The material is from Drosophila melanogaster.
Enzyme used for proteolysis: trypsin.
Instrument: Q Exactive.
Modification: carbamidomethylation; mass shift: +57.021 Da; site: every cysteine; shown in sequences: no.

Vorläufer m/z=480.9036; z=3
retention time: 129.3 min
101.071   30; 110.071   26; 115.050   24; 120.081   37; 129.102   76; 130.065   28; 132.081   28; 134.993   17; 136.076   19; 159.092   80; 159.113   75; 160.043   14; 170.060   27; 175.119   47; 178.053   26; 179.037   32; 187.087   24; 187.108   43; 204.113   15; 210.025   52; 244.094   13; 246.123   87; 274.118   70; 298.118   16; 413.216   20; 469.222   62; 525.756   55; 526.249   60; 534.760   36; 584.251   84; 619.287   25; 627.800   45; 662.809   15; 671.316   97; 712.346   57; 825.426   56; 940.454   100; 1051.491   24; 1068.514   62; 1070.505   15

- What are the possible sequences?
  1) VSWQDLKDYMR	0.99

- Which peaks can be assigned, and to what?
  imm. Q at 101.071; imm. Y at 136.076; imm. W at 159.092; a2 at 159.113; y1 at 175.119; b2 at 187.108; int. QD at 244.094; int. SW-CO at 246.123; int. SW at 274.118; y6++ at 413.216; y3 at 469.222; y8-H2O++ at 525.756; y8-NH3++ at 526.249; y8++ at 534.760; y4 at 584.251; y9-NH3++ at 619.287; y9++ at 627.800; y10-NH3++ at 662.809; y10++ at 671.316; y5 at 712.346; y6 at 825.426; y7 at 940.454; y8-NH3 at 1051.491; y8 at 1068.514

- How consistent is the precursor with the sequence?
  Expected m/z 480.9029; deviation +1.5 ppm.

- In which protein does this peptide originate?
  Serine-arginine protein 55 (B52, P26686), residues 131 to 141.